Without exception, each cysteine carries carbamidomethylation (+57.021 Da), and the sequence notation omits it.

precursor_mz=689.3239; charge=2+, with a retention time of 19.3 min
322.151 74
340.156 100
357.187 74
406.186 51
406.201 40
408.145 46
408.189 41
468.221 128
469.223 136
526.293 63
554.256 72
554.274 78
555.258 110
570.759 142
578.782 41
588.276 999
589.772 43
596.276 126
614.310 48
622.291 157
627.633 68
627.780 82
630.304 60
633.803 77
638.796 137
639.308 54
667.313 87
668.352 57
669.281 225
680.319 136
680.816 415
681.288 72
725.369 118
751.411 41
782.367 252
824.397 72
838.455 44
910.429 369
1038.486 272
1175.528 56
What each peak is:
554.256  y4
669.281  y5 +D
782.367  y6 +I
910.429  y7 +Q
1038.486  y8 +Q
1175.528  y9 +H
588.276  y9^2
638.796  y10^2 +T
340.156  b3 +TTH
468.221  b4 +Q
596.276  b5 +Q
824.397  b7 +ID
408.189  y3-17
322.151  b3-18
680.319  parent-18^2
680.816  parent-17^2
ID: TTHQQIDEYSR
Confidence: 99%
Theoretical neutral mass: 1376.6321 Da
Error: +0.9 ppm
Bond coverage: 7 of 10
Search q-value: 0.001
Cleavage: one end was not made by the enzyme
Residues the ladder does not order: E8-R11

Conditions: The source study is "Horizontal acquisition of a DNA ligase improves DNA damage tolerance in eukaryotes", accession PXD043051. Sample origin: Adineta vaga. Experimental condition: material: whole animal soluble protein extract. Protein cleavage by trypsin. Data acquired on timsTOF Pro.